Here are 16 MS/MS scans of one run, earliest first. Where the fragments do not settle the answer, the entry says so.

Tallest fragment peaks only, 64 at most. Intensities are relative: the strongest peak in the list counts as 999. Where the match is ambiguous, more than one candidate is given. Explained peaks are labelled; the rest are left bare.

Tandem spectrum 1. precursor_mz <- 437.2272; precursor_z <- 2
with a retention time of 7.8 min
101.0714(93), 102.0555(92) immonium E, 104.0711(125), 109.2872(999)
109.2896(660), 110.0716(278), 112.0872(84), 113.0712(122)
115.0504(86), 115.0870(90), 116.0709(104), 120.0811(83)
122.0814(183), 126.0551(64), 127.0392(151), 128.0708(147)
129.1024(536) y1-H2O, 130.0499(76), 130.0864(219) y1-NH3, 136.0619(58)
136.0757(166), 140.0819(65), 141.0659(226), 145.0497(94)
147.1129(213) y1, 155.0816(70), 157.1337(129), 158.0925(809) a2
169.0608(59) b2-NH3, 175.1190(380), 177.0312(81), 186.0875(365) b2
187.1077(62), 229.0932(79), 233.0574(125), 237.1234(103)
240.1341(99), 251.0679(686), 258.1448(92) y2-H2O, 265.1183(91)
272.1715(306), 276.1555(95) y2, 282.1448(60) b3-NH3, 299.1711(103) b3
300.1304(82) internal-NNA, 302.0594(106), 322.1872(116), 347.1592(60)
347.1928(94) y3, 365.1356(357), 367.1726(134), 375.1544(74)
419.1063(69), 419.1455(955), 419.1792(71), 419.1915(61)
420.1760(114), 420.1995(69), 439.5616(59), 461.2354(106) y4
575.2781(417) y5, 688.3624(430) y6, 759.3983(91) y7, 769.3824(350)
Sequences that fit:
- NAINNAEK (99%)

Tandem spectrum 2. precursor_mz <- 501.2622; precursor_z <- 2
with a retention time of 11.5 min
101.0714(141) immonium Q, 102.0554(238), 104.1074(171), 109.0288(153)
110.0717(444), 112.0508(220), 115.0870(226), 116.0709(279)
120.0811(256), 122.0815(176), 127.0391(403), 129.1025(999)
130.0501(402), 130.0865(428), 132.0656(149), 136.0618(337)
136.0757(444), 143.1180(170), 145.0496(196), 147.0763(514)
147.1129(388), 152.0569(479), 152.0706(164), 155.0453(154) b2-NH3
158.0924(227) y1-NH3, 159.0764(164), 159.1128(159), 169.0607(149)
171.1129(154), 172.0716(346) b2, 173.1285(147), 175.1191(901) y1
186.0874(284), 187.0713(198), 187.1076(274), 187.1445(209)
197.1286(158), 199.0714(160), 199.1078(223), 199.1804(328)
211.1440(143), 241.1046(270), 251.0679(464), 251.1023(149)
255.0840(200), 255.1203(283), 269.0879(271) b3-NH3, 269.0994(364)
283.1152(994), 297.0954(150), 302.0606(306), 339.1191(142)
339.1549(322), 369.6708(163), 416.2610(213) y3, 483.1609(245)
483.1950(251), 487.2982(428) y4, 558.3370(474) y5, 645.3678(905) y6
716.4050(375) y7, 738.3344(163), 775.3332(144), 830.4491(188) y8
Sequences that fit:
- GNNASAAIQR (99%)

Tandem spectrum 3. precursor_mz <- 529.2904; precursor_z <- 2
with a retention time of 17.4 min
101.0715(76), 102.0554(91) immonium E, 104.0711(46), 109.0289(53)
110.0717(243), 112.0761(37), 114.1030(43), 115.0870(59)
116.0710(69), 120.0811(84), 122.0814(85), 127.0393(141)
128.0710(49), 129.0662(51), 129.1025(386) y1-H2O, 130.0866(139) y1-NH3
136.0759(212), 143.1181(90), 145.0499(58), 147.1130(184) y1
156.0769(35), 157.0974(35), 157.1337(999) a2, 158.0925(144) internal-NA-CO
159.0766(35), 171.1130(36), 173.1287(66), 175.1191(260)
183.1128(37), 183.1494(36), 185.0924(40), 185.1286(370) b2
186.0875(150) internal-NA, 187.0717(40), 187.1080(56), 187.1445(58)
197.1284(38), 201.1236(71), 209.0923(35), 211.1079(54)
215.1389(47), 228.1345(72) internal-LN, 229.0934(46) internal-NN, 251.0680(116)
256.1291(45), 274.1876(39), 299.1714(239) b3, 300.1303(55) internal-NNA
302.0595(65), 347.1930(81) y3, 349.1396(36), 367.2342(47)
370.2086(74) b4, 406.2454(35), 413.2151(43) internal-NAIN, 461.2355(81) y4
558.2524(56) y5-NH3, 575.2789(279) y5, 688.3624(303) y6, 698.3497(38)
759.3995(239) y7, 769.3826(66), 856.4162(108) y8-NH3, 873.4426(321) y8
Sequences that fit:
- ALNAINNAEK (99%)

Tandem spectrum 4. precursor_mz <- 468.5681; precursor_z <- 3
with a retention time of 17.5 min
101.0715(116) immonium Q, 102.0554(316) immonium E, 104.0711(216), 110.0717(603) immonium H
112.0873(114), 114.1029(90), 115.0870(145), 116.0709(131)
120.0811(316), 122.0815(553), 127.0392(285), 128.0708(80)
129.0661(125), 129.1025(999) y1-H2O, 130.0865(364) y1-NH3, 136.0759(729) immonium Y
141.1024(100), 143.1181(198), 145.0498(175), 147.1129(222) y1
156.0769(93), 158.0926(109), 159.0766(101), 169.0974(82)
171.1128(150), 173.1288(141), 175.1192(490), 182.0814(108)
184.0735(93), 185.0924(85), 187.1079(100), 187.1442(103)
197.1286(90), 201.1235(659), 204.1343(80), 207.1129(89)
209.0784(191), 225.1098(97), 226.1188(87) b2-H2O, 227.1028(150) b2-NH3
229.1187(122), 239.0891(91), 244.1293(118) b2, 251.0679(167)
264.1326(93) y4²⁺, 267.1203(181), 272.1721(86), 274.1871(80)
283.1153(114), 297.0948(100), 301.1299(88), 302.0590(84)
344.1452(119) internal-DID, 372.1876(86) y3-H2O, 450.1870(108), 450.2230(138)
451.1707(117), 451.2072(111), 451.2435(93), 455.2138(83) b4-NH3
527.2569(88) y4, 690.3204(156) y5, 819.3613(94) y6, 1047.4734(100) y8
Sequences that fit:
- KDIDIEYHQN(+0.98)K (60%)
- KDIDIEYHQ(+0.98)NK (35%)
Localization is not certain.

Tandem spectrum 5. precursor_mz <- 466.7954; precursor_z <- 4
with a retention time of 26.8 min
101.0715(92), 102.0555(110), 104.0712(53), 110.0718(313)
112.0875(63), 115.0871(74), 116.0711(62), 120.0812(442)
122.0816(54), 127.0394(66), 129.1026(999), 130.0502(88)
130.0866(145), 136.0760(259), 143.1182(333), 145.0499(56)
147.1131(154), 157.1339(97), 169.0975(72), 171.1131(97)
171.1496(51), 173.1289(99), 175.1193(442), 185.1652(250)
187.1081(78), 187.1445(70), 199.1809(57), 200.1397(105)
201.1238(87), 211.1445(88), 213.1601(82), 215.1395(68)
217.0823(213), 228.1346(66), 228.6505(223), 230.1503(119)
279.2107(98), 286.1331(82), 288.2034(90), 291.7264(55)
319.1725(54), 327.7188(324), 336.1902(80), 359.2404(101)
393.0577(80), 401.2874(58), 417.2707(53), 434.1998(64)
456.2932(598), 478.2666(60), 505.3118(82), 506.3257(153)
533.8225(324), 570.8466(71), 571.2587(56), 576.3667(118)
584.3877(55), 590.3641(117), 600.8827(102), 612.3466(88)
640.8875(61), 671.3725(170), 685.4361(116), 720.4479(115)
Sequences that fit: not identified

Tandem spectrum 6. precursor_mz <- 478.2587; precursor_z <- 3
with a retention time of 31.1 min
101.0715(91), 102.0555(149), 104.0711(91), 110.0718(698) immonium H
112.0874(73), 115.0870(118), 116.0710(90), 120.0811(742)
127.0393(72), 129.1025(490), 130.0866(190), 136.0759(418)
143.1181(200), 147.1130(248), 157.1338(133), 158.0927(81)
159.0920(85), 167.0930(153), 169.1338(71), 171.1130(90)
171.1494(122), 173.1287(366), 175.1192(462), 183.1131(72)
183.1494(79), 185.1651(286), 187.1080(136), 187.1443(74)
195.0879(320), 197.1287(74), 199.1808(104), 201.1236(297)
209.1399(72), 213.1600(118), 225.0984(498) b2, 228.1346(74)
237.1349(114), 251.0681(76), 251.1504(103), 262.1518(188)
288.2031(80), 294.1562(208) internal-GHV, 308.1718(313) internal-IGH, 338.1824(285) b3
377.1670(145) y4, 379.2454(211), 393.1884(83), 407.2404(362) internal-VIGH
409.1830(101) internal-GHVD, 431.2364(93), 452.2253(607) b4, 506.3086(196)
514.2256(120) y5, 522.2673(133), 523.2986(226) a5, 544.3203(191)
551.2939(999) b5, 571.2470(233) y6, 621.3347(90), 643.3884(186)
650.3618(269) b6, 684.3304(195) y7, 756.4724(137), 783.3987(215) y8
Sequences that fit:
- SHINVVVIGHVDSG (99%)

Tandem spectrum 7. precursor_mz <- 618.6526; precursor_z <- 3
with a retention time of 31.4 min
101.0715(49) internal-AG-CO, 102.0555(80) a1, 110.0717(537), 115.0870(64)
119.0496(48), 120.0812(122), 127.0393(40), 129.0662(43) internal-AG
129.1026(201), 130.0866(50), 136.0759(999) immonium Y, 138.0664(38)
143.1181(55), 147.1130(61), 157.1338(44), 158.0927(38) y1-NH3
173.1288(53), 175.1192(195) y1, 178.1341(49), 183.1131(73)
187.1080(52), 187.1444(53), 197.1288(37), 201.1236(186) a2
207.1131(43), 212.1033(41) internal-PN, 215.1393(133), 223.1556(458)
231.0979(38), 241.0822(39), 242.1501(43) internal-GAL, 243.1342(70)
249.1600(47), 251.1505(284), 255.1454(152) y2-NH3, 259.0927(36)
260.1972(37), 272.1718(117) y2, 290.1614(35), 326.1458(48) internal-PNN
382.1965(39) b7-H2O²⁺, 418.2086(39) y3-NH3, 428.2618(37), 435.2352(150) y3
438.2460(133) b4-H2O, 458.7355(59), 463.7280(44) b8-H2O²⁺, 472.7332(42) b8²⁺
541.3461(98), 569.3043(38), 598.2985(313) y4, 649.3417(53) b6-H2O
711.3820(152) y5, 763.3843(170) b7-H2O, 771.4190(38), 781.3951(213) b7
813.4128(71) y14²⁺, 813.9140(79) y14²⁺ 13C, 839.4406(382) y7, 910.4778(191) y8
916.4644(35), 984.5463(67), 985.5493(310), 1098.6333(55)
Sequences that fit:
- EVARPNNYAGALYYPR (75%)

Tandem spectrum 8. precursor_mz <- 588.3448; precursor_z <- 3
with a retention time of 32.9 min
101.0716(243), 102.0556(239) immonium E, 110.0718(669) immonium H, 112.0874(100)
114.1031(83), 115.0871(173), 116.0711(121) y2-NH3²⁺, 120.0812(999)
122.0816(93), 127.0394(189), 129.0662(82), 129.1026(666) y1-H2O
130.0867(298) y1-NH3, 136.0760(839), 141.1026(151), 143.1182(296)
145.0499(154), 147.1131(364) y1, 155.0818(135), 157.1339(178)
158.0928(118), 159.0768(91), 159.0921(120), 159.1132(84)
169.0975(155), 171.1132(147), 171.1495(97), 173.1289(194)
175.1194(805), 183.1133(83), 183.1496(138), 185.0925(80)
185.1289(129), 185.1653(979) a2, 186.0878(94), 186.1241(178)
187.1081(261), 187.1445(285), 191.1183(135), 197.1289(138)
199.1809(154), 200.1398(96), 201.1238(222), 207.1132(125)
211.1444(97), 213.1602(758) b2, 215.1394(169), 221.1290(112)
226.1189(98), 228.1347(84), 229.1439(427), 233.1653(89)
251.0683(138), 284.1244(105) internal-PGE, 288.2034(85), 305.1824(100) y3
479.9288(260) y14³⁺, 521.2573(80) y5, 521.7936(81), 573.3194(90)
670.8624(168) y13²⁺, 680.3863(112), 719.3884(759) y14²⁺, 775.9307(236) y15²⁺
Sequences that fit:
- LVLPGELAKHAISEGTK (80%)

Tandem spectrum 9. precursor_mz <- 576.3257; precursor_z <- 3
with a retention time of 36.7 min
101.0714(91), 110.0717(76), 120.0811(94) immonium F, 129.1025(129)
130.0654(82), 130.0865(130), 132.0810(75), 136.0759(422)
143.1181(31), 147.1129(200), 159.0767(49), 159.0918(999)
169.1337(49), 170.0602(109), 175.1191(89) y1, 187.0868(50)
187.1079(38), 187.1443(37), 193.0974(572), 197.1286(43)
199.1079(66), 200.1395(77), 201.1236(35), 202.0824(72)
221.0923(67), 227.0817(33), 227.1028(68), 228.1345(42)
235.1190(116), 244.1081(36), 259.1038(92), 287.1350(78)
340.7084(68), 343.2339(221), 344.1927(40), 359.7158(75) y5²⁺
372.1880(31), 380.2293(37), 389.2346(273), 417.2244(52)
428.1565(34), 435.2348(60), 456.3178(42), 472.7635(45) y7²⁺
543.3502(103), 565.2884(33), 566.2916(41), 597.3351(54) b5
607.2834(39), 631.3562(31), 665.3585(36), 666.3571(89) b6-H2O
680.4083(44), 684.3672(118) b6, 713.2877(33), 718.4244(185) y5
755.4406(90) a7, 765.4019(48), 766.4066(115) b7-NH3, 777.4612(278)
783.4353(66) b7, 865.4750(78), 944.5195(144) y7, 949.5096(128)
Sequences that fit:
- RLPTESVPEPK(+58.01)LFR (35%)

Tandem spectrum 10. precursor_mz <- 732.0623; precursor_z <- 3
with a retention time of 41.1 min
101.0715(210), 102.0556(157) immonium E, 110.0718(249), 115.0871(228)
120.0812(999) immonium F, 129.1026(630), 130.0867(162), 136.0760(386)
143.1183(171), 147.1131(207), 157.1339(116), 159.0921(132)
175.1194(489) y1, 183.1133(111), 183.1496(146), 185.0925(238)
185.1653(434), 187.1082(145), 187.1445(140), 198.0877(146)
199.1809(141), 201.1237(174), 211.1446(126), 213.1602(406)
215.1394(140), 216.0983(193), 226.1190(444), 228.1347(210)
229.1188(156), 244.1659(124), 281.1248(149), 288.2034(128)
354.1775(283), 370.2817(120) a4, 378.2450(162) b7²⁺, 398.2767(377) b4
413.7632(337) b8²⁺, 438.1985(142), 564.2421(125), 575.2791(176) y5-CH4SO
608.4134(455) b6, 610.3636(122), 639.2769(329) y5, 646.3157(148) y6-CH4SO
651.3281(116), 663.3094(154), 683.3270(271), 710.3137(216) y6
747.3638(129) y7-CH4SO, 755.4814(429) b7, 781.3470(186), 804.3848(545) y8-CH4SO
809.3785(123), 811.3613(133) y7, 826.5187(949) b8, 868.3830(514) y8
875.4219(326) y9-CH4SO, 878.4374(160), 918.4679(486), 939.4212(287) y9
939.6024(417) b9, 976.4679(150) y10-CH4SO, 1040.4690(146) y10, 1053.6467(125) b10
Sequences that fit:
- K(+14.02)AALPLFAINTTAGTASEM(+15.99)TR (60%)

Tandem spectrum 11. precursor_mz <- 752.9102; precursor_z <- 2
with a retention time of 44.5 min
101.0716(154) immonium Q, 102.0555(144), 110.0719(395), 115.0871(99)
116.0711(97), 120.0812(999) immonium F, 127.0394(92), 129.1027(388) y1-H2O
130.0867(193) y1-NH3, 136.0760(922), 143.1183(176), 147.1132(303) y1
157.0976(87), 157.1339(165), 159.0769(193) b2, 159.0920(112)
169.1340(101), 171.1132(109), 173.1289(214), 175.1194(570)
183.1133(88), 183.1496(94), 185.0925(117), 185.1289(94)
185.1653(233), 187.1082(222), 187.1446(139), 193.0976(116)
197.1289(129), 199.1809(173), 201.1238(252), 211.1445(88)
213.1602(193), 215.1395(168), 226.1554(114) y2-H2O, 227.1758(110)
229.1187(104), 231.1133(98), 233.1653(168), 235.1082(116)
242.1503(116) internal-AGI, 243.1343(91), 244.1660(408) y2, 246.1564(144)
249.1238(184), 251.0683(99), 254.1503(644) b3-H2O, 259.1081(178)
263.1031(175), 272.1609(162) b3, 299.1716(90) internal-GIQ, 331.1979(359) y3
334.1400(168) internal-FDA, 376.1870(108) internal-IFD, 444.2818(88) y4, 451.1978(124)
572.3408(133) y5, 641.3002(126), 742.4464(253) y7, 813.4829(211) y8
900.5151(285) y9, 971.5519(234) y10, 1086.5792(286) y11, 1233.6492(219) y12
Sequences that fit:
- ASIFDASAGIQLSPK (99%)

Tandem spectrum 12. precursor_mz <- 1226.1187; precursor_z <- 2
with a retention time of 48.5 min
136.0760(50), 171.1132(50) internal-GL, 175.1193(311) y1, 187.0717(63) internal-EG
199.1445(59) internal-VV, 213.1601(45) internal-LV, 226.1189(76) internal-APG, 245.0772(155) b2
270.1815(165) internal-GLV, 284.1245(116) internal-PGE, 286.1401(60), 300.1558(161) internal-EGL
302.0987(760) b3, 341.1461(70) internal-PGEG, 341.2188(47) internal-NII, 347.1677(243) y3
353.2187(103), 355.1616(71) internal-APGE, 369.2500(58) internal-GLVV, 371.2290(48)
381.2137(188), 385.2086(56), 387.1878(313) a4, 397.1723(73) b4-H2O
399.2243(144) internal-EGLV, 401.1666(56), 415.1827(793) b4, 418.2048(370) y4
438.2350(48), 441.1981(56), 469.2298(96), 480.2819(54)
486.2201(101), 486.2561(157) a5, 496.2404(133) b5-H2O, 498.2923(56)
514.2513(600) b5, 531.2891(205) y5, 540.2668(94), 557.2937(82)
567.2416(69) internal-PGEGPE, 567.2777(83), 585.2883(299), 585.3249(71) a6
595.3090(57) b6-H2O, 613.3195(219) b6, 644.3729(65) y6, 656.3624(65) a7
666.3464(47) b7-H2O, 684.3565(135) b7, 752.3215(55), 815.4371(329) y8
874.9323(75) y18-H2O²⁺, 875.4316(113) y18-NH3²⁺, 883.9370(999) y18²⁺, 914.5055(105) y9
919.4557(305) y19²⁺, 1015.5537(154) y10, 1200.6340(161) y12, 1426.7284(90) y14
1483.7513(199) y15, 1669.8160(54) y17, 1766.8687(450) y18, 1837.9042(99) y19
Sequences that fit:
- DEGLVVAPGEGPEGQTVGNIIAGDR isolated at M+1 (99%)

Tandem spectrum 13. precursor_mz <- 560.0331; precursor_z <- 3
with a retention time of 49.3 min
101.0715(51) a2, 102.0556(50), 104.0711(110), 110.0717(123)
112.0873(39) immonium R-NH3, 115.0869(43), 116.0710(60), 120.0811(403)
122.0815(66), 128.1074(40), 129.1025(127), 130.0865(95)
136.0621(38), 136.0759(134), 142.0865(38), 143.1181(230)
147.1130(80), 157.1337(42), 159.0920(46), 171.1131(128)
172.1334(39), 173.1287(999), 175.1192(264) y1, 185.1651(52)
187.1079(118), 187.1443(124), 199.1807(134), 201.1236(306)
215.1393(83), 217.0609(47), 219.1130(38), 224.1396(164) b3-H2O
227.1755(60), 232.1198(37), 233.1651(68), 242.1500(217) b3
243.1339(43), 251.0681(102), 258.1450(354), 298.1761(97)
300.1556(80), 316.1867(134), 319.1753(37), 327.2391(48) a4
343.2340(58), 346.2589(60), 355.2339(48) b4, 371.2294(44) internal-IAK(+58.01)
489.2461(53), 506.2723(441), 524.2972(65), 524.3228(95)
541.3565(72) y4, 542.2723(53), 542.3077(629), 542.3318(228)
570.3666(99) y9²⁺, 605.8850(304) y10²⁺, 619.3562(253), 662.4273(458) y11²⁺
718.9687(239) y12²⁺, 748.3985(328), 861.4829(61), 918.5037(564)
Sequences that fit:
- AGIIIAK(+58.01)LSVIPIRR (35%)

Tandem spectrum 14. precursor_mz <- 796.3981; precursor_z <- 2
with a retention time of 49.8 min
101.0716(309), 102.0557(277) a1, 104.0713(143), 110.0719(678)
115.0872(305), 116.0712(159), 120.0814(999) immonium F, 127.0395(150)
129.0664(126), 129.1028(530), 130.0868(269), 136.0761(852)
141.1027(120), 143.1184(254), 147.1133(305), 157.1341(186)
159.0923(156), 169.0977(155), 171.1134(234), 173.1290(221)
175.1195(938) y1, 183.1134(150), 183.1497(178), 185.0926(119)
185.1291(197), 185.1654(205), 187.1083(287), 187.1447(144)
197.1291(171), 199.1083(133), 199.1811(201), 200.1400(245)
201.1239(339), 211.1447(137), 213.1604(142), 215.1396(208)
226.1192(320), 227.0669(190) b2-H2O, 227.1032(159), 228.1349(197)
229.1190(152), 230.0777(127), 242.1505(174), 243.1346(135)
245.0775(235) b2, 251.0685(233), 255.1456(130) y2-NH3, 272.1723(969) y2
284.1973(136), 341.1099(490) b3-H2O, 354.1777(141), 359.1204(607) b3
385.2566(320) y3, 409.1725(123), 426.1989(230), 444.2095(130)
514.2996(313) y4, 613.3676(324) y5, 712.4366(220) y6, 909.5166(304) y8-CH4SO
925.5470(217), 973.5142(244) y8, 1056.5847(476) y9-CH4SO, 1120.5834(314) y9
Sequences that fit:
- EN(+0.98)NIFNM(+15.99)VVEIPR (90%)
- ENN(+0.98)IFNM(+15.99)VVEIPR (5%)
Localization is not certain.

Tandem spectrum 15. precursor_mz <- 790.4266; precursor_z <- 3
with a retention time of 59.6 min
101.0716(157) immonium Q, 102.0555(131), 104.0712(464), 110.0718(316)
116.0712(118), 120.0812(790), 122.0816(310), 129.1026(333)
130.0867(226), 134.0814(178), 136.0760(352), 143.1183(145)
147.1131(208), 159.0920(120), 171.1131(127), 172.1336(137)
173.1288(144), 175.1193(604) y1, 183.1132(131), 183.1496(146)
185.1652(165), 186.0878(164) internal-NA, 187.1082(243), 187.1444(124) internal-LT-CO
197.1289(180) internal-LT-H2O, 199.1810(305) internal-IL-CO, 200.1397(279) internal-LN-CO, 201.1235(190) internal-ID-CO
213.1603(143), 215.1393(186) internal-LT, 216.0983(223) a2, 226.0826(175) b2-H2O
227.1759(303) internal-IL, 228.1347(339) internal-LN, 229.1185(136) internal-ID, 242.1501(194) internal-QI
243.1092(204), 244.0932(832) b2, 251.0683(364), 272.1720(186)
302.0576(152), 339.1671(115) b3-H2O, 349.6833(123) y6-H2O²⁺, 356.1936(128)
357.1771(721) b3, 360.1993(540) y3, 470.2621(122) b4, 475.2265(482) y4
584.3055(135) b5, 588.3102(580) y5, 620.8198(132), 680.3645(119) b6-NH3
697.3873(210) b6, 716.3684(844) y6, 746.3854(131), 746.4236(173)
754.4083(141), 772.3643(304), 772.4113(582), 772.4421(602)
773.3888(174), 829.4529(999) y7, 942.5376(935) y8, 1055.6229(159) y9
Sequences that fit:
- N(+0.98)QILNLTTDNANILLQIDNAR isolated at M+1 (85%)

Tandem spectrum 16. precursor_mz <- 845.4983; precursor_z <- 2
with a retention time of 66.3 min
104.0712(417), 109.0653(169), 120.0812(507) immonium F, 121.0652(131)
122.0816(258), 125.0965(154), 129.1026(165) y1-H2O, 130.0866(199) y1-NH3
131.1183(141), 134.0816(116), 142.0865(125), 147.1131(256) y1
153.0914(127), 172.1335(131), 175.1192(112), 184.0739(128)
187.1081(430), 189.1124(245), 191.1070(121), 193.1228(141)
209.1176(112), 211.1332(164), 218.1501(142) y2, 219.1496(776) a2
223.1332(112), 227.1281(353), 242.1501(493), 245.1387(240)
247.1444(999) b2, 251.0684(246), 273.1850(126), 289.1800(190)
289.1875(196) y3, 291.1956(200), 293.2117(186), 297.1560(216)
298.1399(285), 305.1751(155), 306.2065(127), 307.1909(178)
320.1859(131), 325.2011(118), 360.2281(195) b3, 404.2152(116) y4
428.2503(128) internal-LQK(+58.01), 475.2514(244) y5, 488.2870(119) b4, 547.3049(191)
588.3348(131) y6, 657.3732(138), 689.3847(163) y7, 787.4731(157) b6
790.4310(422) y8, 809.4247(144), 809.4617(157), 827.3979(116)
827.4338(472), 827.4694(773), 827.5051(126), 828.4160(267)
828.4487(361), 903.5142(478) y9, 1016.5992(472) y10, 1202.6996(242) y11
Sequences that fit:
- FVLQK(+58.01)LLTTIADAAK (75%)

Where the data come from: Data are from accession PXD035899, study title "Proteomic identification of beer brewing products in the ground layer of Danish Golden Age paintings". Canvas samples extracted in GuHCl/TCEP/CAA/Tris at 80°C, LysC then trypsin digestion, C18 stage-tip cleanup; nanoLC C18 77 min gradient, DDA on Q Exactive HF (pilot top12, main top10) or Q Exactive HF-X. The protein sample was treated with trypsin for digestion. The peptide ions were fragmented by HCD; the mass spectrometer was Q Exactive HF.